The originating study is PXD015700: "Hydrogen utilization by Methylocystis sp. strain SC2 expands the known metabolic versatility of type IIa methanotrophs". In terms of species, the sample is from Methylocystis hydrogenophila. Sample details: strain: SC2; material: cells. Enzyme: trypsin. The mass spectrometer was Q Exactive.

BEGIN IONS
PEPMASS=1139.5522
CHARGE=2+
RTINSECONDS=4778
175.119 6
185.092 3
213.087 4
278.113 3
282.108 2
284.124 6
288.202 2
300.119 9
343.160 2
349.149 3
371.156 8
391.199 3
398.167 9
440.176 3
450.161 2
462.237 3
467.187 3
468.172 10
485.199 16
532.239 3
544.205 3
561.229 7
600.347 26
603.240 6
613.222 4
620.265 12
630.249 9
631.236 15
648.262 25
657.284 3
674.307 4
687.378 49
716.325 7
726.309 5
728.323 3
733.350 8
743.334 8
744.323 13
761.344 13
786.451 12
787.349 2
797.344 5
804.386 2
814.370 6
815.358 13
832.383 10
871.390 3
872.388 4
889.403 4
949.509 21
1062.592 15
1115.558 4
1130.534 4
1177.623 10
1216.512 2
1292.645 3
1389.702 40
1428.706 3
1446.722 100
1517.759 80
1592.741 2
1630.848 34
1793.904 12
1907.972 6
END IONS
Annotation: [(175.12, "y_1"), (288.20, "y_2"), (600.35, "y_5"), (687.38, "y_6"), (786.45, "y_7"), (949.51, "y_8"), (1062.59, "y_9"), (1177.62, "y_10"), (1292.65, "y_11"), (1389.70, "y_12"), (1446.72, "y_13"), (1517.76, "y_14"), (1630.85, "y_15"), (1793.90, "y_16"), (185.09, "b_2"), (300.12, "b_3"), (371.16, "b_4"), (485.20, "b_5"), (648.26, "b_6"), (761.34, "b_7"), (832.38, "b_8"), (889.40, "b_9"), (1216.51, "b_12"), (1428.71, "y_13-H2O"), (282.11, "b_3-H2O"), (467.19, "b_5-H2O"), (468.17, "b_5-NH3"), (630.25, "b_6-H2O"), (631.24, "b_6-NH3"), (743.33, "b_7-H2O"), (744.32, "b_7-NH3"), (814.37, "b_8-H2O"), (815.36, "b_8-NH3"), (871.39, "b_9-H2O"), (343.16, "a_4"), (620.27, "a_6"), (733.35, "a_7"), (804.39, "a_8"), (213.09, "internal-PD"), (278.11, "internal-NY"), (284.12, "internal-PDA"), (349.15, "internal-ANY"), (391.20, "internal-NYL"), (398.17, "internal-PDAN"), (462.24, "internal-ANYL"), (561.23, "internal-PDANY")]
Possible sequences:
1. SPDANYLAGPDDIYVSPSQIR (prob. 99%)
Modifications: none
Elemental formula: C100H152N26O35
Precursor error: -0.7 ppm
Explained intensity: 90%
Observed mass: 2277.090 Da
Residues whose order the peaks leave open: S1-P2, P17-Q19